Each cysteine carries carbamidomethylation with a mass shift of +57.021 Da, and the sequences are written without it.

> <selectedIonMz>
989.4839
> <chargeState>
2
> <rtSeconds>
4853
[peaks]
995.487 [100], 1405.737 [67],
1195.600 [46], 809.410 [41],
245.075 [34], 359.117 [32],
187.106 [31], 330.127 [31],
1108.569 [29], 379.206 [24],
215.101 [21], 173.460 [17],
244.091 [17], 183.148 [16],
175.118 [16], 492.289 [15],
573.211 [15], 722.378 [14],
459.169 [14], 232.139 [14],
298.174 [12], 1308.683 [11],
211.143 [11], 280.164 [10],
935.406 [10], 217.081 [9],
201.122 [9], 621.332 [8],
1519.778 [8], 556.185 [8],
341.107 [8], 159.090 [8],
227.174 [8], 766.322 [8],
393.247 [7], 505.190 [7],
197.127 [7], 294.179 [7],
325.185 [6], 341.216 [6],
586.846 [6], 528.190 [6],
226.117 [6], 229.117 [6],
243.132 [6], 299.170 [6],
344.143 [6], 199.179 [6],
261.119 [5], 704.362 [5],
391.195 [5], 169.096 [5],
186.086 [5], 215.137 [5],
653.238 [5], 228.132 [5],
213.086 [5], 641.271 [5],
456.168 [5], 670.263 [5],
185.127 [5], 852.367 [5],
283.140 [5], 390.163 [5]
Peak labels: 159.09 imm. W, 175.12 y1, 183.15 int. PL-CO, 187.11 a2, 201.12 int. LS, 211.14 int. PL, 215.10 b2, 215.14 int. EI-CO, 217.08 int. DE-CO, 232.14 y2, 243.13 int. EI, 244.09 int. EN, 245.08 int. DE, 280.16 int. PLS-H2O, 298.17 int. PLS, 325.19 int. NPL, 330.13 b3, 341.11 int. DEN-H2O, 344.14 int. VDE, 359.12 int. DEN, 379.21 y3, 456.17 int. DENP, 459.17 b4, 492.29 y4, 556.19 b5-NH3, 573.21 b5, 621.33 y5, 653.24 b6-NH3, 670.26 b6, 704.36 y6-H2O, 722.38 y6, 766.32 b7-NH3, 809.41 y7, 852.37 b8-H2O, 995.49 y8, 1108.57 y9, 1195.60 y10, 1308.68 y11, 1405.74 y12, 1519.78 y13
Interpretation: DVDENPLSIWSTEIFGR, very high, 99%
Mods: none
Formula: C88H132N22O30
Theoretical neutral mass: 1976.9480 Da
Intensity explained: 83%
Bonds covered: 15 of 16
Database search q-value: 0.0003
Precursor neutral mass: 1976.953 Da
Residues the ladder does not order: D1-V2

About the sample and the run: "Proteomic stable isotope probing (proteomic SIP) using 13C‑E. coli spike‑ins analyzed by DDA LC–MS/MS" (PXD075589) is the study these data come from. Sample conditions: organism: mouse gut microbiome with Escherichia coli spike-in; material: feces peptides spiked with E. coli peptides; treatment: 13C-labeled E. coli peptide spike-in; dose: 50 atom% 13C. Digestion was done with trypsin. Recorded with HCD fragmentation (instrument: Orbitrap Fusion).